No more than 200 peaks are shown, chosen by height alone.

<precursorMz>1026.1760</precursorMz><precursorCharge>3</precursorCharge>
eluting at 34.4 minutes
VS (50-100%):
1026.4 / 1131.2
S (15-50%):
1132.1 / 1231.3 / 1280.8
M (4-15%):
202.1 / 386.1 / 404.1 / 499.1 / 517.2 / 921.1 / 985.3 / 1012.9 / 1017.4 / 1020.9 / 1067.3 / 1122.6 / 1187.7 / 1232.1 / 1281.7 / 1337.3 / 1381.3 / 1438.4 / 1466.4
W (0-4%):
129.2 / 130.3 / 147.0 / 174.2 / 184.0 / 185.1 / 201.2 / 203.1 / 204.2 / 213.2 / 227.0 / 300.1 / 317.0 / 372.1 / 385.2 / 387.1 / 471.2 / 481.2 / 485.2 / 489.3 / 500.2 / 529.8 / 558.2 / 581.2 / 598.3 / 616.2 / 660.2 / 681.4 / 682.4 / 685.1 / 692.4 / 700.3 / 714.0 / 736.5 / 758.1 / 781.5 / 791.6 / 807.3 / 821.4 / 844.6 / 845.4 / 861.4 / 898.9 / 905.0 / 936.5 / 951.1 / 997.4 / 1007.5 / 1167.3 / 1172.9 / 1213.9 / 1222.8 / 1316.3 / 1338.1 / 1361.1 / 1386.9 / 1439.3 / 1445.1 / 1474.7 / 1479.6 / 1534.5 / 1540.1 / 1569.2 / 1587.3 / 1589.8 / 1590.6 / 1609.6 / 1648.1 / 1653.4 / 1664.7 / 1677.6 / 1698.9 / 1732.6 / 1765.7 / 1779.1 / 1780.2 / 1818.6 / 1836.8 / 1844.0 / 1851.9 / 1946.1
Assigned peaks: 147.0 (y1) | 1131.2 (y21^2) | 1187.7 (y22^2) | 1231.3 (y23^2) | 1280.8 (y24^2) | 1337.3 (y25^2) | 921.1 (y26^3) | 1438.4 (y27^2) | 202.1 (b2) | 317.0 (b3) | 404.1 (b4) | 517.2 (b5) | 616.2 (b6) | 1386.9 (b26^2) | 129.2 (y1-H2O) | 184.0 (b2-H2O) | 185.1 (b2-NH3) | 300.1 (b3-NH3) | 386.1 (b4-H2O) | 499.1 (b5-H2O) | 598.3 (b6-H2O) | 174.2 (a2) | 489.3 (a5)
Best candidate: NSDSIVSLPQSDRSSSSSQESLNRPLSAK
Conf.: secure
Not ruled out: nothing close
Mods: none
Formula: C124H210N40O51
Precursor mass error: -0.2 ppm
Intensity explained: 42%
Bonds covered: 9 of 28
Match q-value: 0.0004
Protein match: CLIP-associating protein 1 (Clasp1, Q80TV8)
Location: 542-570
Neutral mass: 3075.506 Da

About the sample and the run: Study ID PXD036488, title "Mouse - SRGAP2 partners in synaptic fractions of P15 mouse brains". Sample from Mus musculus. Proteolysis was carried out with trypsin. Run on Orbitrap Fusion, fragmented with HCD. The fragment scans are low resolution (about ±0.5 m/z).